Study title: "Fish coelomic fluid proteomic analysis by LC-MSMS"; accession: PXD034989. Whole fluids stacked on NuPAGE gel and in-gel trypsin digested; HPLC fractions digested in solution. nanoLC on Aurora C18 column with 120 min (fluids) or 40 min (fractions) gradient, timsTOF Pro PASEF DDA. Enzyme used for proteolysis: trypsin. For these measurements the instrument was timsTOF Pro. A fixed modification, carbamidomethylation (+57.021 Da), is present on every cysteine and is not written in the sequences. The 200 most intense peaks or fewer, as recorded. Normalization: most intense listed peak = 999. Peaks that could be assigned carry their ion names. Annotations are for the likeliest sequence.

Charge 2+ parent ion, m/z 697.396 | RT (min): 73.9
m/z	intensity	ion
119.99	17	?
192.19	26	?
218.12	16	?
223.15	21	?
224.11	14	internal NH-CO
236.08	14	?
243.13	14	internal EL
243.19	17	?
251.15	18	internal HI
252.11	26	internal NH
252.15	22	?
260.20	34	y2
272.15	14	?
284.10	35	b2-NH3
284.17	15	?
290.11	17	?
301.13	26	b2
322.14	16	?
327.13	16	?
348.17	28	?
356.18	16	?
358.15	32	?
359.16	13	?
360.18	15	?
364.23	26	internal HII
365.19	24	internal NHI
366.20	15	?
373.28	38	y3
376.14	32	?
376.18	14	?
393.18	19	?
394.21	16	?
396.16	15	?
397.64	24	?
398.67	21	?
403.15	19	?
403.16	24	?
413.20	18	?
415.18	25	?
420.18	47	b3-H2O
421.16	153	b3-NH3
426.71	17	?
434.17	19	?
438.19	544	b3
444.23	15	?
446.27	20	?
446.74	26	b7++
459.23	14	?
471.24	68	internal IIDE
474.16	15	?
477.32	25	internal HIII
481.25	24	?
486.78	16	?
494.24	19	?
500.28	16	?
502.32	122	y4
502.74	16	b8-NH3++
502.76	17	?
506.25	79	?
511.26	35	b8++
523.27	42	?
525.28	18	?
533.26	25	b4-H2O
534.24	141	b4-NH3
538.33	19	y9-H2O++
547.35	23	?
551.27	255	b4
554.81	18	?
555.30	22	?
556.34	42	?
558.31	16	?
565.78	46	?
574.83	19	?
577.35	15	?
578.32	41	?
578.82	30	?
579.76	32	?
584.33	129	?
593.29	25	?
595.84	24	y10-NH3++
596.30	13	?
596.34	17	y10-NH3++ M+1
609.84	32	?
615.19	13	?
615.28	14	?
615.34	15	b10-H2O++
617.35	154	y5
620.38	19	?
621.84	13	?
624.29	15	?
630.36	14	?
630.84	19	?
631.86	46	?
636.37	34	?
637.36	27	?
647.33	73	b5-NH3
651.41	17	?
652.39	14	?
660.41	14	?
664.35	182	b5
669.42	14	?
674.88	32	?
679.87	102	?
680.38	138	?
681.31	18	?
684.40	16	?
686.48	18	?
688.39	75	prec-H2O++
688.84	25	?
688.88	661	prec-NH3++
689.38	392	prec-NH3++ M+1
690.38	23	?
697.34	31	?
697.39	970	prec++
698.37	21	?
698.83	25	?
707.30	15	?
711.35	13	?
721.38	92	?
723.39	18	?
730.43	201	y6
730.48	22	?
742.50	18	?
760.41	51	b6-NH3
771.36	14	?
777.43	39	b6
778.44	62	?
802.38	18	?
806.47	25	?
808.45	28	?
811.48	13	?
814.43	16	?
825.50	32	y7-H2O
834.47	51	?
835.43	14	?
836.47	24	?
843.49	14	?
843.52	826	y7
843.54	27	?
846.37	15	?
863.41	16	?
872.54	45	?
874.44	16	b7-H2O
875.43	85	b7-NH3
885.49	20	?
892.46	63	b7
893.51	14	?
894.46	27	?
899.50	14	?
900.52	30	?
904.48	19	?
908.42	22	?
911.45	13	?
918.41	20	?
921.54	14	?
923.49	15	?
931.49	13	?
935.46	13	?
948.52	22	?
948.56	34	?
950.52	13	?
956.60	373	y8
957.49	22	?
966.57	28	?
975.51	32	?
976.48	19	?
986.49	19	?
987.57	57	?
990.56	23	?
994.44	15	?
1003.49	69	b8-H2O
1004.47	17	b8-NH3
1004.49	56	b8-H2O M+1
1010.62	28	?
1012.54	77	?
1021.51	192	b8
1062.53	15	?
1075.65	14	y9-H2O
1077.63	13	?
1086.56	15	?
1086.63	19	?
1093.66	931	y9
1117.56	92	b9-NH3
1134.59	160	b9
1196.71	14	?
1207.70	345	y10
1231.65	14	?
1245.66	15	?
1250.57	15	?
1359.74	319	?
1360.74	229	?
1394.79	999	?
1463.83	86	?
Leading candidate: WNHIIIDELLK (0.99)
Mods: none
Theoretical neutral mass: 1392.7765 Da
Matched intensity: 61%